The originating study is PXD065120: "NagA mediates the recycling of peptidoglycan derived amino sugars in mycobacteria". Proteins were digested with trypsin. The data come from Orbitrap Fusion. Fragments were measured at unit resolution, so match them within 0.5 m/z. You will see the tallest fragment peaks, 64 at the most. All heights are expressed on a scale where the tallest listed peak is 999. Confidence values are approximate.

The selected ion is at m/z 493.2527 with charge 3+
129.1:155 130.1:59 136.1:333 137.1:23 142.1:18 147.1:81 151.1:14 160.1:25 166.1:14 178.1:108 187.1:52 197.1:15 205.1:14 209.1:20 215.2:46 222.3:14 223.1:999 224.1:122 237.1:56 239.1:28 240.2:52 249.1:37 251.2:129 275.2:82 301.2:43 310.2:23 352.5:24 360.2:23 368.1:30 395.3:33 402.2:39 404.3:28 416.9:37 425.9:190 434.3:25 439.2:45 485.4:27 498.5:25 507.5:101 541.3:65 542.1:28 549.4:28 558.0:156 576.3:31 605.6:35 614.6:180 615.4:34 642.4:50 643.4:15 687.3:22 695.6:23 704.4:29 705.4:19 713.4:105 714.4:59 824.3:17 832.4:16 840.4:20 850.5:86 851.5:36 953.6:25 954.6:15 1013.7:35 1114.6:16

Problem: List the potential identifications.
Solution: SYLTYHATHEKK
Certainty: confident
Other candidates: nothing close

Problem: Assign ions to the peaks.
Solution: 129.1 (y1-H2O) | 136.1 (imm(Y)) | 147.1 (y1) | 223.1 (a2) | 251.2 (b2) | 275.2 (y2) | 404.3 (y3) | 425.9 (y7++) | 507.5 (y8++) | 541.3 (y4) | 542.1 (y4 isotope) | 558.0 (y9++) | 614.6 (y10++) | 642.4 (y5) | 643.4 (y5 isotope) | 713.4 (y6) | 714.4 (y6 isotope) | 850.5 (y7) | 851.5 (y7 isotope) | 1114.6 (y9)

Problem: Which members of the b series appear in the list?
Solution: b2.

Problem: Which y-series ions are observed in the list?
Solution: y1, y2, y3, y4, y5, y6, y7, y8, y9 and y10.